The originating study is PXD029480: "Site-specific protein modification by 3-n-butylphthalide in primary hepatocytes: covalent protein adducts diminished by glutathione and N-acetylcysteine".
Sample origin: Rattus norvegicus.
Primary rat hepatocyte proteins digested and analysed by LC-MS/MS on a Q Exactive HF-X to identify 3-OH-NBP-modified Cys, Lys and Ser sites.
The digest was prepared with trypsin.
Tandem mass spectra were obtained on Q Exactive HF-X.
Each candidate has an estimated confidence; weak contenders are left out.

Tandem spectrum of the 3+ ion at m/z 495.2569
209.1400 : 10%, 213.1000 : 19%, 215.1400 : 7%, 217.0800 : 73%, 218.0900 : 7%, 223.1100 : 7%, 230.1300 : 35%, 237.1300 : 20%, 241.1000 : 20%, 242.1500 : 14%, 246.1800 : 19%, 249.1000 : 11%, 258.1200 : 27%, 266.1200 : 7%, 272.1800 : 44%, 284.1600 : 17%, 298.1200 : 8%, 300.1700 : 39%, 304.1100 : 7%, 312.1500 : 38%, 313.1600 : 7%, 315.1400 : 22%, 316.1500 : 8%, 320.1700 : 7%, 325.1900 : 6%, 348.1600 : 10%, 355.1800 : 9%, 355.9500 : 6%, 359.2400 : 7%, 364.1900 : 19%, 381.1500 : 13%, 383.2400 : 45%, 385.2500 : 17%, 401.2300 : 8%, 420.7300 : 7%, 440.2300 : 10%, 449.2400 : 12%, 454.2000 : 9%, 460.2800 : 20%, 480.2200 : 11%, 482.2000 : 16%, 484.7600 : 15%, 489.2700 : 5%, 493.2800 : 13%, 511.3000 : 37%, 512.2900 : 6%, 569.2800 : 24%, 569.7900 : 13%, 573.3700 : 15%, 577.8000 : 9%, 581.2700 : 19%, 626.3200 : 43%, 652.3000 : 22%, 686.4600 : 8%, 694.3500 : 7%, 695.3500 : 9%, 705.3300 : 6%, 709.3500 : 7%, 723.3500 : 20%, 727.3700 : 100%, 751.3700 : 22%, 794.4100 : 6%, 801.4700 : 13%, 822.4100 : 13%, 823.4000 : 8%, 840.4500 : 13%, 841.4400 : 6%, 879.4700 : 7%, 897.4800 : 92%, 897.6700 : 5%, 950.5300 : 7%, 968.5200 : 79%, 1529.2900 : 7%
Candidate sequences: {"DTLWAGLTDQHVK": "99%"}
Modifications: none; Elemental formula: C66H102N18O21; Monoisotopic mass: 1482.7467 Da; Matched intensity: 56%; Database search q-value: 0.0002; Protein: 3-ketoacyl-CoA thiolase, mitochondrial (Acaa2, P13437); Taxon: Rattus norvegicus; Precursor neutral mass: 1482.749 Da; Cleavage: one end was not made by the enzyme; Residues the ladder does not order: D1-T2, V12-K13
Labelled peaks: 246.18 [y2], 383.24 [y3], 511.30 [y4], 626.32 [y5], 727.37 [y6], 364.19 [y6 2+], 840.45 [y7], 420.73 [y7 2+], 897.48 [y8], 449.24 [y8 2+], 968.52 [y9], 484.76 [y9 2+], 577.80 [y10 2+], 217.08 [b2], 709.35 [y6-H2O], 355.18 [y6-H2O 2+], 879.47 [y8-H2O], 440.23 [y8-H2O 2+], 312.15 [b3-H2O], 569.28 [b5-H2O], 215.14 [internal-TL], 242.15 [internal-AGL], 300.17 [internal-LW], 381.15 [internal-DQH], 480.22 [internal-DQHV], 482.20 [internal-TDQH]